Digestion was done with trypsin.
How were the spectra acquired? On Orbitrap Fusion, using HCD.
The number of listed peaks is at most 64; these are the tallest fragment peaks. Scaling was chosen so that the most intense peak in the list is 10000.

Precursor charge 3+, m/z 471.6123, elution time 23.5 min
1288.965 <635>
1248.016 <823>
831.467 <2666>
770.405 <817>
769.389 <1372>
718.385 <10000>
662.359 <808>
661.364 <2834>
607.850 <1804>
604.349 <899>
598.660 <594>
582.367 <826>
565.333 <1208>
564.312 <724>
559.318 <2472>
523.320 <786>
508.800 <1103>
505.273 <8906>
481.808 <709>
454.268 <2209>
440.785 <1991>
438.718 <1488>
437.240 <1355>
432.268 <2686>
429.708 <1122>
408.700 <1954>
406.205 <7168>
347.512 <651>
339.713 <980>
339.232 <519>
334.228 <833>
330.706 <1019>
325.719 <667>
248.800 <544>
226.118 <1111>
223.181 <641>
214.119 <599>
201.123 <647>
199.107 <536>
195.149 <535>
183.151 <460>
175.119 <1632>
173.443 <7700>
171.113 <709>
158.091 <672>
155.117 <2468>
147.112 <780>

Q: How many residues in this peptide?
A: The peptide is 14 residues long.

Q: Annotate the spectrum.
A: y1 (175.119), y4 (406.205), y5 (505.273), y6 (604.349), y7 (661.364), y8 (718.385), y9 (831.467), b1 (155.117), b4 (454.268), b5 (582.367), y1-NH3 (158.091), y12-H2O++ (564.312), b4-NH3 (437.240), b5-NH3 (565.333), b6-NH3++ (339.713), internal LG (171.113), internal GGV (214.119)

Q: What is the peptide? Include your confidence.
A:
#1 (+26)-KLADKLGGVVGSSR | 90%